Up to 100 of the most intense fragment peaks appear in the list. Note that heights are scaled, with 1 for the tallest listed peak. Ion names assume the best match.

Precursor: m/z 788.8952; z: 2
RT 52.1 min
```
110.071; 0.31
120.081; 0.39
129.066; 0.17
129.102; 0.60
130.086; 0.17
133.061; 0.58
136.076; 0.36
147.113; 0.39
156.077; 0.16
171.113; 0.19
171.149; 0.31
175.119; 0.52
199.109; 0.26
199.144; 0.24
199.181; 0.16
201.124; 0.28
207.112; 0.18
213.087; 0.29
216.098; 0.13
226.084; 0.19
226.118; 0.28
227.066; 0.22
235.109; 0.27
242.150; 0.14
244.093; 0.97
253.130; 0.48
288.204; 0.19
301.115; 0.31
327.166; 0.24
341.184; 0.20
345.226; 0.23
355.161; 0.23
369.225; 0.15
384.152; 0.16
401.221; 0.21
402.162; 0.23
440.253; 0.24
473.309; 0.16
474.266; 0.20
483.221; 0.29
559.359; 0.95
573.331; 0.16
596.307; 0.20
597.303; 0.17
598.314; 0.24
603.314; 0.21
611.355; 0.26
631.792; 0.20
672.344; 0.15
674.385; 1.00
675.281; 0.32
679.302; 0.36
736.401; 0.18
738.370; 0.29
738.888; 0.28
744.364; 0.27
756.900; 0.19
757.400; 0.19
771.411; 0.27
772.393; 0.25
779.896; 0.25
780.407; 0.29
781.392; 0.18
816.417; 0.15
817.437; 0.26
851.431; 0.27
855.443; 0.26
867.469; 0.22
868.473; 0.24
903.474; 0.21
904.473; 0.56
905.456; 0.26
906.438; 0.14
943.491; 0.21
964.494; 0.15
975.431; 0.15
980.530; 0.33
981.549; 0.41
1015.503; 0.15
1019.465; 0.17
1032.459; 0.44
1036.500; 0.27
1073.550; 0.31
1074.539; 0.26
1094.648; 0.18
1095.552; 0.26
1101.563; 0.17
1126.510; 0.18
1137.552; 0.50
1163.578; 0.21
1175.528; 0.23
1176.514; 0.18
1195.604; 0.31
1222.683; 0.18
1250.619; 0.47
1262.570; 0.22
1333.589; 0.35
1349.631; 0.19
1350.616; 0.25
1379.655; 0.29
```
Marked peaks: 147.113 [y1 +K] | 473.309 [y4 +LNV] | 903.474 [y8] | 1137.552 [y10 +SM[Oxidation]] | 1250.619 [y11 +I] | 738.370 [y13++ +PQ] | 199.109 [b2 +TP] | 327.166 [b3 +Q] | 440.253 [b4 +I] | 129.102 [y1-H2O] | 130.086 [y1-NH3] | 1073.550 [y10-CH4SO] | 171.113 [a2] | 756.900 [precursor-CH4SO++] | 779.896 [precursor-H2O++] | 757.400 [precursor-CH4SO++ 13C]
Shortlist:
1. TPQISM[Oxidation]SDIDLNVK (strong, 90%)
PTMs: oxidation on M6 | Monoisotopic mass: 1575.7814 Da | Error: -3.5 ppm | Bond coverage: 7 of 13 | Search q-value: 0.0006 | Protein: AHNAK nucleoprotein (Ahnak, E9Q616) | Residues: 4294-4307 | Taxon: Mus musculus | Observed mass: 1575.776 Da | Residues the ladder does not order: S5-M6, S7-D10, L11-V13

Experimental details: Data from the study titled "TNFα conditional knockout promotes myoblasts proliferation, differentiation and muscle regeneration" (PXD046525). The sample derives from Mus musculus. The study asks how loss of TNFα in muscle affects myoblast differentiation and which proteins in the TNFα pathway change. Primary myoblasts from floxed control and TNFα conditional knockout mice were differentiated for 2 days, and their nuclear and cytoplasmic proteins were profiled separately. The sample: material: primary myoblasts; genotype: floxed control (Tnf flox); time: 2 days differentiation; extract: nuclear protein fraction. Proteolysis was carried out with trypsin. Acquired on Orbitrap Exploris 480 with HCD.